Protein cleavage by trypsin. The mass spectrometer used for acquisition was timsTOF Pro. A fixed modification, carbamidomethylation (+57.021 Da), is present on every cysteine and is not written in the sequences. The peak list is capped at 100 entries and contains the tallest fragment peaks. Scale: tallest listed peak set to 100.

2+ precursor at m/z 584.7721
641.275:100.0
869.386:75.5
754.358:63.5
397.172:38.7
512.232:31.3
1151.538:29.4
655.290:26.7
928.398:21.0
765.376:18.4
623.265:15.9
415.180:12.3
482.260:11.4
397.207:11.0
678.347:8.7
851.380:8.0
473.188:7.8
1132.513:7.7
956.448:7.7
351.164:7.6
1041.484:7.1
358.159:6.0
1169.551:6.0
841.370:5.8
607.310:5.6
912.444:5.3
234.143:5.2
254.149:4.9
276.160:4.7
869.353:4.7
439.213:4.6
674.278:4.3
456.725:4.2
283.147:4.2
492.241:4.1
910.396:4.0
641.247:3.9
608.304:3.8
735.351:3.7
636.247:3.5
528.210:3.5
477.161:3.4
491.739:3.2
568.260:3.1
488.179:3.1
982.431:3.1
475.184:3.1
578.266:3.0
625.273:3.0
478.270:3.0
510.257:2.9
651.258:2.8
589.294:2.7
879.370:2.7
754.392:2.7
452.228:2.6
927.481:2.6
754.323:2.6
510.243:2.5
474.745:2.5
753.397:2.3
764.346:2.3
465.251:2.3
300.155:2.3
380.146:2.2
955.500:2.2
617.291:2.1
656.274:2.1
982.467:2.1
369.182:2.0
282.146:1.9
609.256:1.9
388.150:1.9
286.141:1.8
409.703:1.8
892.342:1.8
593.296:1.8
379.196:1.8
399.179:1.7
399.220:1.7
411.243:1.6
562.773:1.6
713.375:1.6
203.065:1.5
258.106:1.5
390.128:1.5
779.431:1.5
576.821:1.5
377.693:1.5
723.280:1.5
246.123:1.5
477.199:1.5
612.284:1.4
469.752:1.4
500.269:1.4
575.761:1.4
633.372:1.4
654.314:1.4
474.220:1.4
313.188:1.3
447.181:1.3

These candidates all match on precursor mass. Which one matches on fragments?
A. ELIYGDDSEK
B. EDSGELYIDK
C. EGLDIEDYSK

Choose C, EGLDIEDYSK.

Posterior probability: 99%
Labelled peaks:
234.143  y2
397.207  y3
512.232  y4
641.275  y5
754.358  y6
869.386  y7
982.467  y8
491.739  y8^2
300.155  b3
415.180  b4
379.196  y3-H2O
623.265  y5-H2O
851.380  y7-H2O
282.146  b3-H2O
397.172  b4-H2O
510.257  b5-H2O
754.323  b7-H2O
575.761  precursor-H2O^2
286.141  int(GLD)
358.159  int(DIE)
399.220  int(GLDI)
473.188  int(DIED)